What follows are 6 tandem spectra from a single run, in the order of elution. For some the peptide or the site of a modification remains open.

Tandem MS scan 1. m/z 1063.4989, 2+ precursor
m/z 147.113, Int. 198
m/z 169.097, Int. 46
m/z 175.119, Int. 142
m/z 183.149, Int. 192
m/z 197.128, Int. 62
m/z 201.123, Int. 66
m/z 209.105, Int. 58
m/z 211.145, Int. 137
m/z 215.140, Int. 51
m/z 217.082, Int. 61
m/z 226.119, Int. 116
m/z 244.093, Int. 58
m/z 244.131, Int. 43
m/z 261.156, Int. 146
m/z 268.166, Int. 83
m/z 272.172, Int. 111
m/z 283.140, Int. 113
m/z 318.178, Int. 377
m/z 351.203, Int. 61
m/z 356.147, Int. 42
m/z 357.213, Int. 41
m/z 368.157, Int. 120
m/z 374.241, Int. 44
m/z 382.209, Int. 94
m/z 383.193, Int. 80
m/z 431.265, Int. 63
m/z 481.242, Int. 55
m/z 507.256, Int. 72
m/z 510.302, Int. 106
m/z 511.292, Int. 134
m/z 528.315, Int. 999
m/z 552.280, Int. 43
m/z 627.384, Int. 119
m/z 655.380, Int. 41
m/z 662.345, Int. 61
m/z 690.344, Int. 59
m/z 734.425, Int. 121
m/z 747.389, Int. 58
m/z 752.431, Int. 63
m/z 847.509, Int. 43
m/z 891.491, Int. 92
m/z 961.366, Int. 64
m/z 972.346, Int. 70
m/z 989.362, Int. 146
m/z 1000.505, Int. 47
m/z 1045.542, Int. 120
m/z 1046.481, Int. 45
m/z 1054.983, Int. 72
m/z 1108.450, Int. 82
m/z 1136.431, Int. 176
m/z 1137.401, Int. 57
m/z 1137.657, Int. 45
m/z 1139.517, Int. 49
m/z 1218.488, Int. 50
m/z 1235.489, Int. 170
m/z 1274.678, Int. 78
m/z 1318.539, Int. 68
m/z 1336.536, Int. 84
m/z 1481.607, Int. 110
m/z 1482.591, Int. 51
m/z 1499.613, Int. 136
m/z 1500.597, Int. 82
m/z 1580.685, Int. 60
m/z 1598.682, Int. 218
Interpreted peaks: 147.113 = y1 | 183.149 = int(PI-CO) | 197.128 = int(VP) | 201.123 = int(VT) | 211.145 = int(PI) | 217.082 = int(ES) | 244.093 = b3 | 244.131 = y2-NH3 | 261.156 = y2 | 268.166 = int(PIG) | 318.178 = y3 | 382.209 = int(PIGN) | 431.265 = y4 | 511.292 = y5-NH3 | 528.315 = y5 | 627.384 = y6 | 891.491 = y8 | 961.366 = a9 | 972.346 = b9-NH3 | 989.362 = b9 | 1054.983 = parent-NH3++ | 1136.431 = b10 | 1235.489 = b11 | 1274.678 = y11 | 1318.539 = b12-H2O | 1336.536 = b12 | 1481.607 = b13-H2O | 1482.591 = b13-NH3 | 1499.613 = b13 | 1580.685 = b14-H2O | 1598.682 = b14
Candidate sequences:
1. GGESEDNYHFVTYVPIGNK (confident, 99%)

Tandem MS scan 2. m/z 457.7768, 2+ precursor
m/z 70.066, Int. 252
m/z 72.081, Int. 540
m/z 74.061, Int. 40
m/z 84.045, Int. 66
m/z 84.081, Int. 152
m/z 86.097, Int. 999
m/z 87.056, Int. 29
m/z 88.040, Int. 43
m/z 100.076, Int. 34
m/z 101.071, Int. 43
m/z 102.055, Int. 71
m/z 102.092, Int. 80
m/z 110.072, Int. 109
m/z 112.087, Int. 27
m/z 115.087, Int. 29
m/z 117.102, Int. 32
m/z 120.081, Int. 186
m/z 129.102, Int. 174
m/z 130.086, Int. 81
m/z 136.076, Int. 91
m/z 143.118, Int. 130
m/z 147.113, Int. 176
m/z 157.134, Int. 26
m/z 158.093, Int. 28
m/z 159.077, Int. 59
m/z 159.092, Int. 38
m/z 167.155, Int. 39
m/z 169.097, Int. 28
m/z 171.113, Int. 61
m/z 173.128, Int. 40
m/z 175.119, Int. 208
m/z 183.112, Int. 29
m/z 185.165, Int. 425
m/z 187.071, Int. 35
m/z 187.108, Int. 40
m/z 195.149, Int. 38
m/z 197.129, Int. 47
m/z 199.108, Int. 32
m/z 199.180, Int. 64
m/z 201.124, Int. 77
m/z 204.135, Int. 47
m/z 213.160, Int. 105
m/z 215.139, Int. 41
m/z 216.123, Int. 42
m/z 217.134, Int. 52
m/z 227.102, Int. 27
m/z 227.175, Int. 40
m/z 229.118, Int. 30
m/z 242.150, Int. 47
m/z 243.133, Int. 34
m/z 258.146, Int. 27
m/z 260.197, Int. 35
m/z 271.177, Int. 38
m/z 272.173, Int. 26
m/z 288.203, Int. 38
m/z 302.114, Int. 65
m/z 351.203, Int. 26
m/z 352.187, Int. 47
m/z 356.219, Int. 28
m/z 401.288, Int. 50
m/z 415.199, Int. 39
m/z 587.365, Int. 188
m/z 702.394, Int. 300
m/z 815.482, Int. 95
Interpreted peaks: 72.081 = imm(V) | 86.097 = imm(L/I) | 88.040 = imm(D) | 112.087 = imm(R-NH3) | 158.093 = y1-NH3 | 159.092 = imm(W) | 175.119 = y1 | 185.165 = a2 | 195.149 = b2-H2O | 199.180 = int(II-CO) | 201.124 = int(ID-CO) | 213.160 = b2 | 227.175 = int(II) | 229.118 = int(ID) | 271.177 = y2-NH3 | 288.203 = y2 | 302.114 = int(DW) | 401.288 = y3 | 415.199 = int(IDW) | 587.365 = y4 | 702.394 = y5 | 815.482 = y6
Candidate sequences:
1. VIDWIIR (tentative, 50%)
2. VLDWILR (tentative, 50%)

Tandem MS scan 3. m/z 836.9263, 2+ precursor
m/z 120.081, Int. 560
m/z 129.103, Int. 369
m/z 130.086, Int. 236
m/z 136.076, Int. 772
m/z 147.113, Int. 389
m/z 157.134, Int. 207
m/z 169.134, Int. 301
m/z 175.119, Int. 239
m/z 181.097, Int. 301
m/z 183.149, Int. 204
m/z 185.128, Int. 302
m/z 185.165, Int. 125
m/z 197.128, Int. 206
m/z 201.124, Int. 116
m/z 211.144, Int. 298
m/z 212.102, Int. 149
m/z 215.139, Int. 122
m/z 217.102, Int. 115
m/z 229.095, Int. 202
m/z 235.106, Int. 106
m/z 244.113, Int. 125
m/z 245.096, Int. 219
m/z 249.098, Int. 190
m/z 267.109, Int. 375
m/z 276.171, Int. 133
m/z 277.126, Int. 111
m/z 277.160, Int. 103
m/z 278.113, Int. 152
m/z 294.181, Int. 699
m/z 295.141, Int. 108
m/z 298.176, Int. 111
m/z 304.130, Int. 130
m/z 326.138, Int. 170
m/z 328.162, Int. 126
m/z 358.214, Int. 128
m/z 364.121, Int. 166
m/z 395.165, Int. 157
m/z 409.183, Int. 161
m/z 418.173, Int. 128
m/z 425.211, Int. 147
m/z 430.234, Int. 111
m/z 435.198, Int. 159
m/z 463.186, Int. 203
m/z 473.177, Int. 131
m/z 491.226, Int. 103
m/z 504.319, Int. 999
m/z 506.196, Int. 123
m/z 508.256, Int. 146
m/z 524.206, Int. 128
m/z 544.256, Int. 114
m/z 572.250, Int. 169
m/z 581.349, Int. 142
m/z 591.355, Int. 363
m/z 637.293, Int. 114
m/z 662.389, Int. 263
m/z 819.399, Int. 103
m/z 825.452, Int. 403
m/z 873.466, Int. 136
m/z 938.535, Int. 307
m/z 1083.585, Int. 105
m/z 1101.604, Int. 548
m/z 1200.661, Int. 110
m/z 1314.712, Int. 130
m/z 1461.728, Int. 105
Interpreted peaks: 120.081 = imm(F) | 129.103 = y1-H2O | 130.086 = y1-NH3 | 136.076 = imm(Y) | 147.113 = y1 | 181.097 = b2-CH4SO | 183.149 = int(PL-CO) | 211.144 = int(PL) | 212.102 = int(PN) | 217.102 = a2 | 229.095 = int(NN) | 235.106 = int(YA) | 245.096 = b2 | 276.171 = y2-H2O | 294.181 = y2 | 295.141 = b3-CH4SO | 298.176 = int(SPL) | 328.162 = int(NNV) | 358.214 = int(PLF) | 409.183 = b4-CH4SO | 473.177 = b4 | 491.226 = int(NNVY) | 504.319 = y4 | 508.256 = b5-CH4SO | 544.256 = a5 | 572.250 = b5 | 591.355 = y5 | 662.389 = y6 | 825.452 = y7 | 938.535 = y8 | 1083.585 = y9-H2O | 1101.604 = y9 | 1200.661 = y10 | 1314.712 = y11
Candidate sequences:
1. M[+15.9949]PNNVYLYASPLFK (confident, 99%)

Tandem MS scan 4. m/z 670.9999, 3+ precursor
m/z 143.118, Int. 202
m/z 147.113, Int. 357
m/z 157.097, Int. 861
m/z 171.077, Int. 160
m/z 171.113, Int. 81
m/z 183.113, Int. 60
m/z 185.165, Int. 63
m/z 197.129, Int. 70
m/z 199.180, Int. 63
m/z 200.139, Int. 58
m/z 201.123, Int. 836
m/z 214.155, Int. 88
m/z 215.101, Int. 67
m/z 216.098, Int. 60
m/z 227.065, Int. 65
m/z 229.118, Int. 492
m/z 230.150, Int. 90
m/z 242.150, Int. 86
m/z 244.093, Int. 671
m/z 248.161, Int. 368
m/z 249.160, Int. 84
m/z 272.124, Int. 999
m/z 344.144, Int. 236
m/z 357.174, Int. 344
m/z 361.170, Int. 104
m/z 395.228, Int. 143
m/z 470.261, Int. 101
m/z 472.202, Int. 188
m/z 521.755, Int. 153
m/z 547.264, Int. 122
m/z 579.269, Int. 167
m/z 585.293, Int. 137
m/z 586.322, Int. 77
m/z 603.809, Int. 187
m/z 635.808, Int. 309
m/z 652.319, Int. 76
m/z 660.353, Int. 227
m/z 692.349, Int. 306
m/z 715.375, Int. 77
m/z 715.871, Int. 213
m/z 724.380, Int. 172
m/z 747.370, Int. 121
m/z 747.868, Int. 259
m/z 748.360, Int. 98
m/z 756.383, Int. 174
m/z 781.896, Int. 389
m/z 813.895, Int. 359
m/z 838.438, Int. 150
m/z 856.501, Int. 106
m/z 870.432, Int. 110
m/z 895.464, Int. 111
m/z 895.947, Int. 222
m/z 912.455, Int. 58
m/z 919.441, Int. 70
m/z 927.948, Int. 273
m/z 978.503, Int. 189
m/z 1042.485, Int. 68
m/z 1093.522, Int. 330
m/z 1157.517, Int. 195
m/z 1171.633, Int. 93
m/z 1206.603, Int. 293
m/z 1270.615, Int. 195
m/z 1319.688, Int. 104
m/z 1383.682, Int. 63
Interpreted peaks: 147.113 = y1 | 157.097 = b2 | 201.123 = int(DL-CO) | 214.155 = int(QL-CO) | 215.101 = int(VD) | 216.098 = int(DQ-CO) | 229.118 = int(DL) | 230.150 = y2-H2O | 242.150 = int(QL) | 244.093 = int(DQ) | 248.161 = y2 | 272.124 = b3 | 344.144 = int(DLD) | 357.174 = int(LDQ) | 395.228 = y3 | 470.261 = int(LDQL) | 472.202 = int(DLDQ) | 521.755 = y8++ | 547.264 = y9-CH4SO++ | 579.269 = y9++ | 603.809 = y10-CH4SO++ | 635.808 = y10++ | 652.319 = y5 | 660.353 = y11-CH4SO++ | 692.349 = y11++ | 724.380 = y12-CH4SO++ | 747.370 = y12-H2O++ | 747.868 = y12-NH3++ | 756.383 = y12++ | 781.896 = y13-CH4SO++ | 813.895 = y13++ | 838.438 = y14-CH4SO++ | 870.432 = y14++ | 895.464 = y7 | 895.947 = y15-CH4SO++ | 919.441 = y15-NH3++ | 927.948 = y15++ | 978.503 = y8-CH4SO | 1042.485 = y8 | 1093.522 = y9-CH4SO | 1157.517 = y9 | 1206.603 = y10-CH4SO | 1270.615 = y10 | 1319.688 = y11-CH4SO | 1383.682 = y11
Candidate sequences:
1. GVDLDQLLDM[+15.9949]SREQFTK (confident, 99%)

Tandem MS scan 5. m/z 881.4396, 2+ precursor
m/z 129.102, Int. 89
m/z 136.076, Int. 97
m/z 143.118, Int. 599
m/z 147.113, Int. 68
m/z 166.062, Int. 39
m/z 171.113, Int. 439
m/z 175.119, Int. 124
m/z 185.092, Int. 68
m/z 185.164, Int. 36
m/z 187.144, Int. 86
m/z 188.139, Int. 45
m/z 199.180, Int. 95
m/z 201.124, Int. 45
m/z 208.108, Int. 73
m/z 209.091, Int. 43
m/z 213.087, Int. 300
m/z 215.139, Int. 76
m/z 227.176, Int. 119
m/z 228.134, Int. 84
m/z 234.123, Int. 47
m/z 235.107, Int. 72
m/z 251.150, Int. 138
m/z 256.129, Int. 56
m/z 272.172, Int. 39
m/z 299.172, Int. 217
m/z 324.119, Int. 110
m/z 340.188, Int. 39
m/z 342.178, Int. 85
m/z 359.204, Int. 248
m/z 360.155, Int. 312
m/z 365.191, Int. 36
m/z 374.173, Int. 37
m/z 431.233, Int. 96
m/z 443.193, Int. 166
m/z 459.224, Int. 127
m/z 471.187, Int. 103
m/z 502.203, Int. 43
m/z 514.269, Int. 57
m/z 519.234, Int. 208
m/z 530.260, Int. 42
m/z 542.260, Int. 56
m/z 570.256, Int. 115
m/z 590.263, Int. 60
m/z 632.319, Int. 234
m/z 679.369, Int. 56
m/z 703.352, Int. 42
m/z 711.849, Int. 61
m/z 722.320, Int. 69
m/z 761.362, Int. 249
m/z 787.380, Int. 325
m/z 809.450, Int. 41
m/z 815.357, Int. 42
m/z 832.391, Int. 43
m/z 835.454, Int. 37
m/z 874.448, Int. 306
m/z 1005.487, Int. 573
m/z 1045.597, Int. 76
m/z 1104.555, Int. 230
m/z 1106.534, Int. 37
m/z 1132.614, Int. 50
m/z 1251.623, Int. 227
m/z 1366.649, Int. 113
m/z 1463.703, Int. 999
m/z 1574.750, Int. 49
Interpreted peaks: 143.118 = a2 | 171.113 = b2 | 175.119 = y1 | 185.092 = int(PS) | 213.087 = int(PD) | 228.134 = int(VQ) | 299.172 = b3 | 342.178 = y3-NH3 | 359.204 = y3 | 360.155 = int(PDF) | 374.173 = int(MLE) | 459.224 = int(PDFV) | 519.234 = y4 | 590.263 = int(PDFVM) | 632.319 = y5 | 703.352 = int(PDFVML) | 761.362 = y6 | 787.380 = y13-H2O++ | 874.448 = y7 | 1005.487 = y8 | 1104.555 = y9 | 1251.623 = y10 | 1366.649 = y11 | 1463.703 = y12
Candidate sequences:
1. AVQPDFVMLELC[+57.0215]PSR (confident, 99%)

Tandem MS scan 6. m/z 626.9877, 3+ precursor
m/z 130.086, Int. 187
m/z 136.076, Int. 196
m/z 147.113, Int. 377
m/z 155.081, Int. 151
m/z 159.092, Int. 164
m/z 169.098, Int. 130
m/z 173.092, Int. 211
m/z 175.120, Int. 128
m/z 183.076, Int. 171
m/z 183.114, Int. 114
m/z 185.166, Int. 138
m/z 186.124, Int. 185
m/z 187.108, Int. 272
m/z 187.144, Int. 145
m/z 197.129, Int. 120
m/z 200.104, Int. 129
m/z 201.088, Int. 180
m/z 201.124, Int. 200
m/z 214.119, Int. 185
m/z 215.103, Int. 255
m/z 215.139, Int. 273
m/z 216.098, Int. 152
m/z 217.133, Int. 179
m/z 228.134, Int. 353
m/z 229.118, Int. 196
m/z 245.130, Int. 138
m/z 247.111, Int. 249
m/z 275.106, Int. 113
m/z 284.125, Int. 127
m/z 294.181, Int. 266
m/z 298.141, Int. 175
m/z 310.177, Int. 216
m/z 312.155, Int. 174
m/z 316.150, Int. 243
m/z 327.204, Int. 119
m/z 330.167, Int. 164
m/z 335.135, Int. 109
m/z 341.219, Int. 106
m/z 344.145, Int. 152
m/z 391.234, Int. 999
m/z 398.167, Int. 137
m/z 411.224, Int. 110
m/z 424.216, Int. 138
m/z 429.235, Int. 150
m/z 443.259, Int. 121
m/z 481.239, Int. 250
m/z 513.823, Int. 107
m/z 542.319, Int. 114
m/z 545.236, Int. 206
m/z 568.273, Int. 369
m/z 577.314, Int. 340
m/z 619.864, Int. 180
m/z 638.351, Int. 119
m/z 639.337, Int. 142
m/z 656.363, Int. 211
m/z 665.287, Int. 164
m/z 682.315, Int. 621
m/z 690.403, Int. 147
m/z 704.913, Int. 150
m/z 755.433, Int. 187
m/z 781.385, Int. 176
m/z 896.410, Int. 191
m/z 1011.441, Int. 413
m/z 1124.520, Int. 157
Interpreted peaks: 130.086 = y1-NH3 | 136.076 = imm(Y) | 147.113 = y1 | 186.124 = int(NV-CO) | 187.108 = a2 | 187.144 = int(TL-CO) | 197.129 = int(TL-H2O) | 201.124 = int(LD-CO) | 214.119 = int(NV) | 215.103 = b2 | 215.139 = int(TL) | 228.134 = int(LN) | 229.118 = int(LD) | 298.141 = b3-H2O | 310.177 = y2 | 312.155 = int(DTL-H2O) | 316.150 = b3 | 327.204 = int(LNV) | 330.167 = int(DTL) | 335.135 = int(GNY) | 341.219 = int(LLN) | 344.145 = int(LDD) | 411.224 = b4-H2O | 424.216 = y3 | 429.235 = b4 | 481.239 = y4 | 542.319 = b5 | 568.273 = y5 | 638.351 = b6-H2O | 639.337 = b6-NH3 | 656.363 = b6 | 665.287 = y6-NH3 | 682.315 = y6 | 755.433 = b7 | 781.385 = y7 | 896.410 = y8 | 1011.441 = y9 | 1124.520 = y10
Candidate sequences:
1. VDTLLNVLDDVNSGNYK (confident, 99%)

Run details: Species in the dataset: Caenorhabditis elegans and Homo sapiens. For digestion, trypsin was used. The spectra come from Q Exactive HF, and fragmentation was by HCD.